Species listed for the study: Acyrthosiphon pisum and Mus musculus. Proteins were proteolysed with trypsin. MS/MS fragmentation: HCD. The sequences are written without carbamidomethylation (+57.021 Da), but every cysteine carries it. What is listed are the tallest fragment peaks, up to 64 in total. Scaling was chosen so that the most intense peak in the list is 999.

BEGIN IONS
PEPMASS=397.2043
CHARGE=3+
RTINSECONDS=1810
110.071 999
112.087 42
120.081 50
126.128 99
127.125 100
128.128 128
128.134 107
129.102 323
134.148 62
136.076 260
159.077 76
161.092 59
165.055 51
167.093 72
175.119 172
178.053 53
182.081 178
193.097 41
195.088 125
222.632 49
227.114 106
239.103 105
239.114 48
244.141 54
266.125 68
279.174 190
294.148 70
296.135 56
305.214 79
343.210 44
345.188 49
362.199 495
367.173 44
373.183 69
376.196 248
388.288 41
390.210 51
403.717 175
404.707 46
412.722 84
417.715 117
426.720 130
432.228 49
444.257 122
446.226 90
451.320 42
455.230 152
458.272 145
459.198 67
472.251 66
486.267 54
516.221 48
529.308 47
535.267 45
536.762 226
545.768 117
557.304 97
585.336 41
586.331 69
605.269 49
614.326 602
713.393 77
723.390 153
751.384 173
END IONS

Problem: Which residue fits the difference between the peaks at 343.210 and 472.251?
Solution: The peaks are 129.041 apart, matching glutamate (E) with residue mass 129.043.

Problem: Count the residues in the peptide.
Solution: Residue count: 11.

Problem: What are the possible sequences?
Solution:
* VSRELAGHTGY	99%

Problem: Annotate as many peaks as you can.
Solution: {"Imm-H": 110.071, "Imm-R-NH3": 112.087, "Imm-Y": 136.076, "y1": 182.081, "y2": 239.103, "internal AGH": 266.125, "internal GHT": 296.135, "b3": 343.210, "internal AGHT": 367.173, "internal SRE": 373.183, "a4": 444.257, "y4-H2O": 459.198, "b4": 472.251, "internal SREL": 486.267, "y5-H2O": 516.221, "y10-H2O++": 536.762, "y10++": 545.768, "b5": 585.336, "y6": 605.269, "b7": 713.393}

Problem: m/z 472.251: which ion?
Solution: The peak at m/z 472.251 comes from b4, that is, the first 4 residues (VSRE), charge 1+.